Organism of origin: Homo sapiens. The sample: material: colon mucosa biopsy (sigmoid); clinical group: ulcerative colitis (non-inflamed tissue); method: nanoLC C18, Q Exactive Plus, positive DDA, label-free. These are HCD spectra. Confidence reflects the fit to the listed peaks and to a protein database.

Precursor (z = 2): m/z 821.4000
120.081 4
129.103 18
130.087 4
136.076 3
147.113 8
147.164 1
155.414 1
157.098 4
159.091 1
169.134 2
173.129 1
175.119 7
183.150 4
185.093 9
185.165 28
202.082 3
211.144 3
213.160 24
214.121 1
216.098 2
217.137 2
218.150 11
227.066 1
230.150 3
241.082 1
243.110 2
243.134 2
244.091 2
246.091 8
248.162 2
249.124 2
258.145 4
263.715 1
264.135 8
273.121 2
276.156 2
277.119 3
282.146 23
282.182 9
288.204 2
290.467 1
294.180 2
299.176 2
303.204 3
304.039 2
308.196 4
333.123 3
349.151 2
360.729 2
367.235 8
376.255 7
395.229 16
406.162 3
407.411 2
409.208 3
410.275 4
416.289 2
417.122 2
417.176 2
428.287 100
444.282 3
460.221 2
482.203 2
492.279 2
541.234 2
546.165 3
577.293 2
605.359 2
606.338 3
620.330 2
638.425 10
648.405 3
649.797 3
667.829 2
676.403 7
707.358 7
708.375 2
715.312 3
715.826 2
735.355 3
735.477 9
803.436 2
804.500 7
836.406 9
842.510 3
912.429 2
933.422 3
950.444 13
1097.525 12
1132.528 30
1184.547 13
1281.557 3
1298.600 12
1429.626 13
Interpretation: VLMNSFNTDEDTKK
Estimated confidence: probable
PTMs: none | Theoretical neutral mass: 1640.7716 Da | Mass error: +8.4 ppm | Intensity explained: 32% | Protein match: UTP--glucose-1-phosphate uridylyltransferase (UGP2, Q16851) | Residues: 160-173 | Taxon: Homo sapiens | Residues whose order the peaks leave open: V1-L2, E10-D11, T12-K13
Identified fragments:
120.081 → F immonium
129.103 → y1-H2O
130.087 → y1-NH3
147.113 → y1
185.165 → a2
213.160 → b2
333.123 → int(MNS)
349.151 → int(NSF)
376.255 → y3
620.330 → y5
649.797 → y11^2
715.312 → y12^2
735.355 → y6
836.406 → y7
933.422 → y8-NH3
950.444 → y8
1097.525 → y9
1184.547 → y10
1281.557 → y11-NH3
1298.600 → y11
1429.626 → y12